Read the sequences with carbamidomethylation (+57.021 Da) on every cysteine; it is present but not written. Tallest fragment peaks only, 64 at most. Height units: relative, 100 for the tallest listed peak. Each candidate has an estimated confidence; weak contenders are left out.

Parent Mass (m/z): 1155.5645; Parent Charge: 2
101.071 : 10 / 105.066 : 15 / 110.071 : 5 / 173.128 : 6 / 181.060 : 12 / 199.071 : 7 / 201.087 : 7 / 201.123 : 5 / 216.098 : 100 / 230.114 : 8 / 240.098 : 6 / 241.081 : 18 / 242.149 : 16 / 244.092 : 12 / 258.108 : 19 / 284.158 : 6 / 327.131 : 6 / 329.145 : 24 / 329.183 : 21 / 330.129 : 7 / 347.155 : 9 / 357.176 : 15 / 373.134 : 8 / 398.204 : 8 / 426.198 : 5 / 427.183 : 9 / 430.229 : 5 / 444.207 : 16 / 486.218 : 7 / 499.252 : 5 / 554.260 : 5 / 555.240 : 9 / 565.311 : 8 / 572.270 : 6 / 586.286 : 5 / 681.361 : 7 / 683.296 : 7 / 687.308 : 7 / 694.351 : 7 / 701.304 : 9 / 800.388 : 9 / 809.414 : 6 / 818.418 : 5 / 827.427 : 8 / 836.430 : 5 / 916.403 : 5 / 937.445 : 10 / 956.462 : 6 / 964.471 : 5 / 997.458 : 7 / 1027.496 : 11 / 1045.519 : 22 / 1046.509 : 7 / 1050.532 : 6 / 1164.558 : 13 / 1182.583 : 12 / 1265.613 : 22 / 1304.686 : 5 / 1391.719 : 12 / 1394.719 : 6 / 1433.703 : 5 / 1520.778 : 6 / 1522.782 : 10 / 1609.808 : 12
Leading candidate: SQLDQESGAVIHPATQTSLQEA
Chance of being right: 0.99
Next best: -
Modified residues: none | Chemical formula: C96H156N28O38 | Mass error: +0.4 ppm | Share of listed intensity explained: 75% | Bond coverage: 12 of 21 | Order not fixed by the main ion series: S1-Q2, G8-A9, V10-I11, P13-A14, T15-L19, E21-A22
Peak assignments:
101.071 : 10 <Imm-Q> / 105.066 : 15 <unassigned> / 110.071 : 5 <Imm-H> / 173.128 : 6 <internal SL-CO> / 181.060 : 12 <unassigned> / 199.071 : 7 <b2-NH3+> / 201.087 : 7 <y2-H2O+> / 201.123 : 5 <internal SL> / 216.098 : 100 <b2+> / 230.114 : 8 <internal TQ> / 240.098 : 6 <internal QE-H2O> / 241.081 : 18 <unassigned> / 242.149 : 16 <internal QL> / 244.092 : 12 <internal DQ> / 258.108 : 19 <internal QE> / 284.158 : 6 <unassigned> / 327.131 : 6 <unassigned> / 329.145 : 24 <y3-H2O+> / 329.183 : 21 <b3+> / 330.129 : 7 <y3-NH3+> / 347.155 : 9 <y3+> / 357.176 : 15 <internal QLD> / 373.134 : 8 <internal DQE> / 398.204 : 8 <internal PATQ> / 426.198 : 5 <b4-H2O+> / 427.183 : 9 <b4-NH3+> / 430.229 : 5 <internal QTSL> / 444.207 : 16 <b4+> / 486.218 : 7 <internal LDQE> / 499.252 : 5 <internal PATQT> / 554.260 : 5 <b5-H2O+> / 555.240 : 9 <b5-NH3+> / 565.311 : 8 <unassigned> / 572.270 : 6 <b5+> / 586.286 : 5 <internal PATQTS> / 681.361 : 7 <unassigned> / 683.296 : 7 <b6-H2O+> / 687.308 : 7 <unassigned> / 694.351 : 7 <unassigned> / 701.304 : 9 <b6+> / 800.388 : 9 <unassigned> / 809.414 : 6 <unassigned> / 818.418 : 5 <unassigned> / 827.427 : 8 <unassigned> / 836.430 : 5 <unassigned> / 916.403 : 5 <b9+> / 937.445 : 10 <unassigned> / 956.462 : 6 <unassigned> / 964.471 : 5 <unassigned> / 997.458 : 7 <b10-H2O+> / 1027.496 : 11 <y10-H2O+> / 1045.519 : 22 <y10+> / 1046.509 : 7 <b20++> / 1050.532 : 6 <unassigned> / 1164.558 : 13 <y11-H2O+> / 1182.583 : 12 <y11+> / 1265.613 : 22 <b12+> / 1304.686 : 5 <unassigned> / 1391.719 : 12 <unassigned> / 1394.719 : 6 <y13+> / 1433.703 : 5 <b14+> / 1520.778 : 6 <unassigned> / 1522.782 : 10 <y15+> / 1609.808 : 12 <y16+>

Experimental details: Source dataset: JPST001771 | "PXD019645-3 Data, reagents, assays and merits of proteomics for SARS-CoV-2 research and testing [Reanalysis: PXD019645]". Sample conditions: material: cells. Protease used: trypsin. Spectra were acquired on Orbitrap Fusion Lumos.